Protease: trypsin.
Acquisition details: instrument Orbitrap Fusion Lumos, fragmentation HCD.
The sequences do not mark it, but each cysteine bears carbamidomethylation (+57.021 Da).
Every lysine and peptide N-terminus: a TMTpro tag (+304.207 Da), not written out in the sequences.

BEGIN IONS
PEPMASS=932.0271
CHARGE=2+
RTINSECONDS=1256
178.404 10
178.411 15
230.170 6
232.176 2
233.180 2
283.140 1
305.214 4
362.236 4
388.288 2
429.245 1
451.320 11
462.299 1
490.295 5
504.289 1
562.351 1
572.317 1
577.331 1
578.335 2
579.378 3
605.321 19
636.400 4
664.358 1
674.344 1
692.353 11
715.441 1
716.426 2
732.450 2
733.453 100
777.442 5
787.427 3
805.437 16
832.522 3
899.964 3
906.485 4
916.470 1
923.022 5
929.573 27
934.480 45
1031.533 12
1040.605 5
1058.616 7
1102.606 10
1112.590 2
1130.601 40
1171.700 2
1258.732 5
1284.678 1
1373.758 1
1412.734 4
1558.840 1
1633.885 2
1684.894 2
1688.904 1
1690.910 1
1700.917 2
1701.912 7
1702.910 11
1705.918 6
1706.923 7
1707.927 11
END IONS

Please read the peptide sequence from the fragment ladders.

Neutral mass 1862.040 Da (precursor m/z 932.0271, 2+).

From the C-terminus, the y series, with water plus one proton (19.018) as its origin:
y1 451.320: +432.302 = K(+304.21)
y2 579.378: +128.058 = Q
y3 636.400: +57.022 = G
y4 733.453: +97.053 = P
y5 832.522: +99.069 = V
y6 929.573: +97.051 = P
y7 1058.616: +129.043 = E
y8 1171.700: +113.084 = L/I
y9 1258.732: +87.032 = S
y10 1373.758: +115.026 = D
Step from the final y ion to the whole peptide (MH+): 489.29 = possibly A + N, or G + Q, after taking off the terminal +304.21

b ions, from the N-terminus, starting at a proton (1.007):
b1 362.236: +361.229 = G with the terminal +304.21
b2 490.295: +128.059 = Q
b3 605.321: +115.026 = D
b4 692.353: +87.032 = S
b5 805.437: +113.084 = L/I
b6 934.480: +129.043 = E
b7 1031.533: +97.053 = P
b8 1130.601: +99.068 = V
b10 1284.678: +154.077 = possibly G + P
b11 1412.734: +128.056 = Q
From the end of the b ladder to the whole peptide (MH+, less water): 432.30 = K(+304.21)

Result: GQDSIEPVPGQK, 1862.039 Da (calculated). Telling L from I takes more than these masses.

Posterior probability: 99%
Marked peaks: [(733.453, "y4"), (934.480, "b6"), (1130.601, "b8"), (929.573, "y6"), (605.321, "b3"), (805.437, "b5"), (1031.533, "b7"), (451.320, "y1"), (692.353, "b4"), (1102.606, "a8"), (1058.616, "y7"), (777.442, "a5"), (1258.732, "y9"), (1040.605, "y7-H2O"), (490.295, "b2"), (923.022, "prec-H2O 2+"), (362.236, "b1"), (305.214, "cleaved tag"), (906.485, "a6"), (1412.734, "b11"), (636.400, "y3"), (579.378, "y2"), (832.522, "y5"), (787.427, "b5-H2O"), (716.426, "y4-NH3"), (1112.590, "b8-H2O"), (1171.700, "y8"), (916.470, "b6-H2O"), (1373.758, "y10"), (1284.678, "b10"), (562.351, "y2-NH3"), (577.331, "a3"), (664.358, "a4"), (674.344, "b4-H2O"), (715.441, "y4-H2O"), (283.140, "int. PGQ"), (462.299, "a2")]